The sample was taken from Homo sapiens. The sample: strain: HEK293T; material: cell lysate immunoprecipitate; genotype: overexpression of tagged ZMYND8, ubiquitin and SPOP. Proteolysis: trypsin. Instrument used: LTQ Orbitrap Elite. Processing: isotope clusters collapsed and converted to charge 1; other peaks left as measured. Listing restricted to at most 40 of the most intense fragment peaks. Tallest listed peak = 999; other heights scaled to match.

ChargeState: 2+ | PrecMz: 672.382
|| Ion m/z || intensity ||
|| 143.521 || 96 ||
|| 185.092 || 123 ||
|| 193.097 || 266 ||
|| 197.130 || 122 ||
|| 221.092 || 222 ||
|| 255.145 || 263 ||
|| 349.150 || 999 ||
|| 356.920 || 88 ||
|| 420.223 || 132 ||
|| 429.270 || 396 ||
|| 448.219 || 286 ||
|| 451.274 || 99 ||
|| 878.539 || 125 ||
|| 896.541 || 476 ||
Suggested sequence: GYQVPVLGTPSLL
Chance of being right: 90%
Intensity explained: 85% | Bonds covered: 4 of 12 | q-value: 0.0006 | Termini: one end was not made by the enzyme | Order taken from the database: G1-Y2, P5-T9, P10-L13
Matched peaks: {"y4": 429.270, "y9": 896.541, "b2": 221.092, "b3": 349.150, "b4": 448.219, "y9-H2O": 878.539, "a2": 193.097, "a4": 420.223, "int PS": 185.092, "int VP": 197.130}